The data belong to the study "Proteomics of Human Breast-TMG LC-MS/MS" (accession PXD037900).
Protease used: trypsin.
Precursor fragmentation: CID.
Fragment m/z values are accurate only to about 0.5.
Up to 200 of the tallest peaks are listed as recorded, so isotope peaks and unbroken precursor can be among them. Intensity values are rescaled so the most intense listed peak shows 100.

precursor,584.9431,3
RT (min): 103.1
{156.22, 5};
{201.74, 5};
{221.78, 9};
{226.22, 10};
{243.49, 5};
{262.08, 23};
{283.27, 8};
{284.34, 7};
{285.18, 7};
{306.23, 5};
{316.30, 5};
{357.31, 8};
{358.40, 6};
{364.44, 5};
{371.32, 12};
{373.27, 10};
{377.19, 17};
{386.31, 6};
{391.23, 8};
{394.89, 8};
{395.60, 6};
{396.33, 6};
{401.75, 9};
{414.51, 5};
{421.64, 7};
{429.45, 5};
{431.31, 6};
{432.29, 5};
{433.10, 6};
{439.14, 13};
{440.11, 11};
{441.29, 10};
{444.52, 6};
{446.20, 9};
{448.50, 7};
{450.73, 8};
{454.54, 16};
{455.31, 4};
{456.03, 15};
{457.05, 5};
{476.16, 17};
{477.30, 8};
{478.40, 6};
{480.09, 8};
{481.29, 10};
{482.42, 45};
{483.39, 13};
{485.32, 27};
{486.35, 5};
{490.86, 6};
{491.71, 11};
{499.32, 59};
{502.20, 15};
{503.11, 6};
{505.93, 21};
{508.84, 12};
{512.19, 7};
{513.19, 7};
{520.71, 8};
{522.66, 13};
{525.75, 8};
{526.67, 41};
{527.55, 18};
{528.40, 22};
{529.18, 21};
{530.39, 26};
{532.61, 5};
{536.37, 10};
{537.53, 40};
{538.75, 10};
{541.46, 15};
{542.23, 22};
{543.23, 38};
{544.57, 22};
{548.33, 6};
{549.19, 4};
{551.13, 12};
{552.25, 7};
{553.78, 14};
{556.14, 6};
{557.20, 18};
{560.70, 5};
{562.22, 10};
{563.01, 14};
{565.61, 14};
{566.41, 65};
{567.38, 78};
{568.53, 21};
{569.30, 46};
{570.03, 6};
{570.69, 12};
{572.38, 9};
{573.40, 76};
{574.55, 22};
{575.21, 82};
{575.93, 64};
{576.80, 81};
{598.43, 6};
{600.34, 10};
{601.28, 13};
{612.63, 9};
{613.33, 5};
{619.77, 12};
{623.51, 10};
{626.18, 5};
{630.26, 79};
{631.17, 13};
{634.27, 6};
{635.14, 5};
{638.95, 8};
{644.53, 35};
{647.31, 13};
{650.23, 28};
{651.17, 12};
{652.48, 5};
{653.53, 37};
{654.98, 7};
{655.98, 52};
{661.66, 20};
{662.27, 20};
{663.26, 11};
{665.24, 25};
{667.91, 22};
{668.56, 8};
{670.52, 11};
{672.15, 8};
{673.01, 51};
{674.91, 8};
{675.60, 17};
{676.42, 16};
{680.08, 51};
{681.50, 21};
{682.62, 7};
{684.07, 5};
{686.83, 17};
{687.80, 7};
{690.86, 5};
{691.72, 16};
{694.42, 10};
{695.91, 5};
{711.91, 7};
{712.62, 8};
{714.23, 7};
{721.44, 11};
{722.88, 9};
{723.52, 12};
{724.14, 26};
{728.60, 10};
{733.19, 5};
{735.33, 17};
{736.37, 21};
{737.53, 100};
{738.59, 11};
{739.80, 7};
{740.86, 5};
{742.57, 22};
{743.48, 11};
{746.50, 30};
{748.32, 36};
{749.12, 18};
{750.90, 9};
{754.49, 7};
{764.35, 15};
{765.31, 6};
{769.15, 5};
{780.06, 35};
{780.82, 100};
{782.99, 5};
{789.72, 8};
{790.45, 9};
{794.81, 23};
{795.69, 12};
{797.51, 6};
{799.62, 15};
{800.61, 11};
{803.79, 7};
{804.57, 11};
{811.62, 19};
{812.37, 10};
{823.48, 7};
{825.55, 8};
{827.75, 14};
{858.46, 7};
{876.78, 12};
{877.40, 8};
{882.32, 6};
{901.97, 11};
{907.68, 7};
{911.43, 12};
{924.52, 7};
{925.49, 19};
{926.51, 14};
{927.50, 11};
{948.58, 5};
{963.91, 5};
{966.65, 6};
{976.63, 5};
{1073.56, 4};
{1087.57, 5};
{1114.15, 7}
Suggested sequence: EQHVSVPVSHFDEDK (prob. 0.99)
Chemical formula: C76H113N21O27
Precursor mass error: -2.3 ppm
Fragment assignments:
m/z 262.08: y2
m/z 391.23: y3
m/z 653.53: y5
m/z 790.45: y6
m/z 877.40: y7
m/z 1073.56: y9
m/z 537.53: y9 2+
m/z 630.26: y11 2+
m/z 680.08: y12 2+
m/z 748.32: y13 2+
m/z 499.32: y13 3+
m/z 812.37: y14 2+
m/z 482.42: b9 2+
m/z 746.50: b13 2+
m/z 377.19: b3-H2O
m/z 673.01: b12-H2O 2+
m/z 737.53: b13-H2O 2+
m/z 439.14: y7 2+ or b8 2+